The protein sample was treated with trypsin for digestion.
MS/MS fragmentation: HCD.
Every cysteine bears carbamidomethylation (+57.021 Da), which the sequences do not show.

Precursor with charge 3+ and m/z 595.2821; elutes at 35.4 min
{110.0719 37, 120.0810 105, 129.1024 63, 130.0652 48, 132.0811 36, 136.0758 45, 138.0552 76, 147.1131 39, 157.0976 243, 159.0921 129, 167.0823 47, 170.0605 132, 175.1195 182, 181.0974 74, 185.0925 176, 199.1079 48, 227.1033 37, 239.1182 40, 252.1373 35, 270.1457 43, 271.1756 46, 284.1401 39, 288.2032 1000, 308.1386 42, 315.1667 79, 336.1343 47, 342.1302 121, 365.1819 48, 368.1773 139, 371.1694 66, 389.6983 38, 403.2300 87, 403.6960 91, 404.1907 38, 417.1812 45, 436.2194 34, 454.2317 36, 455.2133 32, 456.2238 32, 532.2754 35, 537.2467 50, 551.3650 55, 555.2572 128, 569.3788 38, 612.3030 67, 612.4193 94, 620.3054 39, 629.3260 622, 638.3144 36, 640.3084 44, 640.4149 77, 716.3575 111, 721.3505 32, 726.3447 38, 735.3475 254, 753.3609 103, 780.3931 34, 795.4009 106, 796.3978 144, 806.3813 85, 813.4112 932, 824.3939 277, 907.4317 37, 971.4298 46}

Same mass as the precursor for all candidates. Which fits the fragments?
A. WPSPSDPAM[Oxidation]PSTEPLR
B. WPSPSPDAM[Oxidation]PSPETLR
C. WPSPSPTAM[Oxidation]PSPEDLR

C, namely WPSPSPTAM[Oxidation]PSPEDLR. b and y ions that find a matching peak: 5 for A, 5 for B and 14 for C.

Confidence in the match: almost certain, 98%
What each peak is: y2 288.20, y7 813.41, y5 629.33, b8 824.39, b7-H2O 735.35, int. PS-CO 157.10, y1 175.12, int. PS 185.09, a8 796.40, imm(W) 159.09, b5 555.26, int. PED 342.13, y6 716.36, y7-H2O 795.40, b7 753.36, y3 403.23, b8-H2O 806.38, y5²⁺ 315.17, int. PT-H2O 181.10, y5-NH3 612.30, b3 371.17, b5-H2O 537.25, int. PT 199.11, int. PS-H2O 167.08, y2-NH3 271.18, b9 971.43, int. PTAM[Oxidation] 417.18, int. PTA 270.15, b2 284.14, int. PE 227.10, b9-CH4SO 907.43, int. PSPTA 454.23, y4 532.28, int. PEDL 455.21